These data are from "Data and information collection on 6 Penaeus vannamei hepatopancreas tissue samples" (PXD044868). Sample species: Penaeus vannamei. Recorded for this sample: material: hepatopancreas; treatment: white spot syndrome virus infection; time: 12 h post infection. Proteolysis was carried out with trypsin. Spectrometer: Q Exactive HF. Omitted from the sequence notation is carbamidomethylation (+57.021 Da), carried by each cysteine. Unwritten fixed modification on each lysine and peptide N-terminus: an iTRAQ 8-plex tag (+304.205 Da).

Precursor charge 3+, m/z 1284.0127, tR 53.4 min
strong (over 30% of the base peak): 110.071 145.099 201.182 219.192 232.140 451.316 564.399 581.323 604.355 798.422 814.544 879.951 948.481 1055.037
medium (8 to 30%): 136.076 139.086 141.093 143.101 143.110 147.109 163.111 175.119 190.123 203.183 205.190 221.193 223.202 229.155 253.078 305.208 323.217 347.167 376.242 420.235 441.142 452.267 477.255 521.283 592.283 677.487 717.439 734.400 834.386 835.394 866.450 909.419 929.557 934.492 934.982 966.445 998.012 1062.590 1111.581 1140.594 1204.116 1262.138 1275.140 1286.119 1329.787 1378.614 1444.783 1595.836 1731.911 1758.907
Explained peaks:
- imm(H), 110.071
- y1, 451.316
- b10^2+, 798.422
- b12^2+, 948.481
- y2, 564.399
- y4, 814.544
- b11^2+, 879.951
- b2, 581.323
- b14^2+, 1055.037
- b10, 1595.836
- b15^2+, 1111.581
- b11, 1758.907
- y3, 677.487
- b6, 1062.590
- b13^2+, 998.012
- imm(Y), 136.076
- b17^2+, 1204.116
- y5, 929.557
Candidates: {"FEPIRDYLQEYHVNLGQNDITADHIIK": 0.99}
Modified residues: only the fixed ones; Monoisotopic mass: 3849.0311 Da; Share of listed intensity explained: 39%; Bonds covered: 14 of 26; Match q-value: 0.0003; Protein match: Beta-1,3-glucan binding protein (C7M84_011250, A0A423T1V1); Measured neutral mass: 3849.016 Da; Residues whose order the peaks leave open: F1-E2, P3-D6, Y7-E10, G16-Q17, N18-A22